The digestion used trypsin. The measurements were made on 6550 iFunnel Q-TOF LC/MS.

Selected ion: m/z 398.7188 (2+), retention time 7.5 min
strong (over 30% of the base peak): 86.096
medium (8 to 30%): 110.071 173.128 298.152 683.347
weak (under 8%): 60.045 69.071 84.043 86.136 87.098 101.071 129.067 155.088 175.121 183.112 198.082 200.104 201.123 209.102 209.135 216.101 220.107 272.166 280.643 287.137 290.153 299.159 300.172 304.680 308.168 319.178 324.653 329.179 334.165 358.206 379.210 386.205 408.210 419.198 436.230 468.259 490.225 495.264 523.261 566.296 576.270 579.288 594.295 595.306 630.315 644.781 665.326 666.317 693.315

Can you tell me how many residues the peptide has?
8 amino acid residues.

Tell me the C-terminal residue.
Alanine (A).

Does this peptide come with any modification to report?
Modifications to report: none.

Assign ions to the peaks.
60.045,imm S
86.096,imm L/I
87.098,imm L/I iso1
101.071,imm Q
110.071,imm H
173.128,a2
183.112,b2-H2O
200.104,QA internal
201.123,b2
209.102,HA internal
287.137,SQA internal
290.153,y6-NH3 2+
298.152,y3
329.179,b3
379.210,y4-H2O
386.205,SQAV internal
436.230,QAVH internal
468.259,y5
579.288,y6-NH3
665.326,y7-H2O
666.317,y7-NH3
683.347,y7

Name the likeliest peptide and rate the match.
* ISQAVHAA | 85%

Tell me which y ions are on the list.
y3, y5 and y7.

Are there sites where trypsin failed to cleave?
The peptide contains none.